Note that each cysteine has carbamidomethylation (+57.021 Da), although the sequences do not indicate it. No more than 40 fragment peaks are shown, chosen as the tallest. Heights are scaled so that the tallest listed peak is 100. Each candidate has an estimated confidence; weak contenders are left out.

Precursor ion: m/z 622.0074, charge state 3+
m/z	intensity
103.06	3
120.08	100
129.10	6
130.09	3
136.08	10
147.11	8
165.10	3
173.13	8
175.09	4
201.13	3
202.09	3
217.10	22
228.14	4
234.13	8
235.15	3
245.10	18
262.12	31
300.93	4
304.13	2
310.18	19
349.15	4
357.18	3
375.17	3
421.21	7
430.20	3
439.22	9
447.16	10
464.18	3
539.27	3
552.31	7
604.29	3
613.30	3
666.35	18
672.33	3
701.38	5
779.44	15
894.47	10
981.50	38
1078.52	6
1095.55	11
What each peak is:
y_1-NH3 130.09
Y immonium 136.08
y_1 147.11
a_2 173.13
b_2 201.13
b_11-H2O++ 613.30
y_12++ 701.38
Match: SLYVYTTTGTRPYLTK
ID confidence: 60%
Neutral mass: 1863.000 Da

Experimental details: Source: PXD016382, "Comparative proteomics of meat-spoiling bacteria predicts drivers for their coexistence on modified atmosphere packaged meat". Experimental condition: material: bacterial cells; medium: meat simulation medium; time: exponential growth phase. Digestion of the proteins employed trypsin. Peptides were fragmented with HCD and the spectra were recorded on Q Exactive HF-X.